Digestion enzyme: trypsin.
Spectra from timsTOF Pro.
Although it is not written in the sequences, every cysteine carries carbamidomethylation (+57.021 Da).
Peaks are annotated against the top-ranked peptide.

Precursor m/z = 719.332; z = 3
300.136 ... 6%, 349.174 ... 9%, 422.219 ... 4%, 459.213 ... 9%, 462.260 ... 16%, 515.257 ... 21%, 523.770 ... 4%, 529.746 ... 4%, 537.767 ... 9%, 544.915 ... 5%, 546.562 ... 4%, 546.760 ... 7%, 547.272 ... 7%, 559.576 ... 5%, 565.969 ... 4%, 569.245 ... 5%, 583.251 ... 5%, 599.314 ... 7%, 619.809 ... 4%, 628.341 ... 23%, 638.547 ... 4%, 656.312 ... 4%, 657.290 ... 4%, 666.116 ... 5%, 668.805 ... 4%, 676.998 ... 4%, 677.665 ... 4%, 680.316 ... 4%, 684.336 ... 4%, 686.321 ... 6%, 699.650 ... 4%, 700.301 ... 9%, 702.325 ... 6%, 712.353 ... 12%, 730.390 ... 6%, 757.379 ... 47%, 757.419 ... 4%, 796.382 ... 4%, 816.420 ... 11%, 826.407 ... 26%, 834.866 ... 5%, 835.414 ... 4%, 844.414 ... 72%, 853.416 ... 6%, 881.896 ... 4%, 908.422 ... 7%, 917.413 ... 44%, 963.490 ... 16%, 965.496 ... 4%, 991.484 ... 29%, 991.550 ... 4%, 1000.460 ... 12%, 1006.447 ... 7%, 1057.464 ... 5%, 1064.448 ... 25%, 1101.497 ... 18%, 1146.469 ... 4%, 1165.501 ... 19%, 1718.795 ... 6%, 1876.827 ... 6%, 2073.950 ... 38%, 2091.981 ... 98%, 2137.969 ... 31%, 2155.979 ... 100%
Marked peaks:
349.174 y3
462.260 y4
599.314 y5
917.413 y8
459.213 y8²⁺
1064.448 y9
1165.501 y10
583.251 y10²⁺
700.301 y12²⁺
515.257 b5
628.341 b6
757.379 b7
844.414 b8
991.484 b9
853.416 y8-CH4SO
1101.497 y10-CH4SO
826.407 b8-H2O
537.767 b10-H2O²⁺
1876.827 b17-H2O
816.420 a8
963.490 a9
2155.979 prec
Plausible peptides:
- RAETGLESFTM(ox)GM(ox)NHLSDK 0.99
Theoretical neutral mass: 2154.9674 Da; Cleavages seen: 10 of 18; Observed mass: 2154.974 Da; Order not shown by the fragments: R1-G5, G12-N14, S17-K19